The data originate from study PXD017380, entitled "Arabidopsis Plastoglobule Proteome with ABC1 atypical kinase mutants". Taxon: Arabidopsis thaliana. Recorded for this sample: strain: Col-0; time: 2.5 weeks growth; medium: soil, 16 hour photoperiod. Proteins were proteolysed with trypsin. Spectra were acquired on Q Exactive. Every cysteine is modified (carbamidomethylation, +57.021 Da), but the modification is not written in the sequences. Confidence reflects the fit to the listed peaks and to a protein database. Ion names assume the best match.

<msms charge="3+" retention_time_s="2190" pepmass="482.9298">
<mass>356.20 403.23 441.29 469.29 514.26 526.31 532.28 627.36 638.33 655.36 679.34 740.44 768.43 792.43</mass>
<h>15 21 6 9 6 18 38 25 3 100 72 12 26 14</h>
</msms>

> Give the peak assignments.
403.23: y3 | 532.28: y4 | 679.34: y5 | 792.43: y6 | 356.20: b3 | 469.29: b4 | 526.31: b5 | 655.36: b6 | 768.43: b7 | 638.33: b6-NH3 | 441.29: a4 | 627.36: a6 | 740.44: a7

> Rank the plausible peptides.
RAQLGEIFELDR (99%)

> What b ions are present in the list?
b3, b4, b5, b6 and b7.

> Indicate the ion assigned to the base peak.
m/z: 655.36 | Ion: b6 | Description: the first 6 residues (RAQLGE), charge 1+